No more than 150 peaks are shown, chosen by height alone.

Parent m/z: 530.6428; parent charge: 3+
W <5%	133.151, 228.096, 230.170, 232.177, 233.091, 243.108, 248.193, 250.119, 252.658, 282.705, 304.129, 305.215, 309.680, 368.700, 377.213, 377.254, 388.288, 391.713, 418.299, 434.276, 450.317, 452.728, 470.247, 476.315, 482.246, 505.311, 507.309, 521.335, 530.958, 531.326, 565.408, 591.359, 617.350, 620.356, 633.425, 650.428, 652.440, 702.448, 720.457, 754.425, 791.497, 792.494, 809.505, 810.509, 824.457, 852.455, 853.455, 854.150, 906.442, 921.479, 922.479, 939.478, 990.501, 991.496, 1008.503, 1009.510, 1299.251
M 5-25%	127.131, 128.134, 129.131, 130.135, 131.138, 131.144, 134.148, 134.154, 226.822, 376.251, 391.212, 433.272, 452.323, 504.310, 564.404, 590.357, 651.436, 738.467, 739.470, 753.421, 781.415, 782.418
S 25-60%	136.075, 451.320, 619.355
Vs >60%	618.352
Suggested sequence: [TMTpro]-AGANYASSLK[TMTpro]
Assignment confidence: 99%
Formula: C58[13C]14H118N14[15N]4O21
Calculated mass: 1588.9070 Da
Bond coverage: 9 of 9
Protein's organism: Bdellovibrio bacteriovorus
Observed mass: 1588.907 Da
Residues whose order the peaks leave open: none
Peak assignments:
b4	618.35
y1	451.32
imm Y	136.08
b4 isotope	619.36
b3	504.31
y4	738.47
y2	564.40
b5	781.42
b2	433.27
y3	651.44
y1 isotope	452.32
tag reporter	129.13
tag reporter	130.14
b1	376.25
tag reporter	131.14
tag reporter	131.14
tag reporter	128.13
y4 isotope	739.47
tag reporter	127.13
b5 isotope	782.42
a4	590.36
a5	753.42
tag reporter	134.15
tag reporter	134.15
tag reporter	133.15
y2 isotope	565.41
b3 isotope	505.31
y5	809.51
intact tag	305.22
b6	852.46
b4 2nd isotope	620.36
y3 isotope	652.44
b8-H2O	1008.50
a5 isotope	754.43
a3	476.32
y2 2+	282.71
y4-H2O	720.46
y3-H2O	633.43
b8-H2O isotope	1009.51
b6 isotope	853.46
b2 isotope	434.28
y5 isotope	810.51
b7-H2O	921.48
b1 isotope	377.25
y5-H2O	791.50
a4 isotope	591.36
y5-H2O isotope	792.49
b7-H2O isotope	922.48
internal GAN	243.11
b7	939.48
a6	824.46

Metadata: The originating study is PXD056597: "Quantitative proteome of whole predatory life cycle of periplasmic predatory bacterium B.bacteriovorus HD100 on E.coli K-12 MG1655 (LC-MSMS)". The sample derives from Bdellovibrio bacteriovorus HD100. Sample details: strain: HD100 and K-12 MG1655; material: cell pellet; genotype: wild type; medium: Ca/HEPES buffer. Proteolytic enzyme: trypsin. The instrument in this experiment was Orbitrap Fusion Lumos.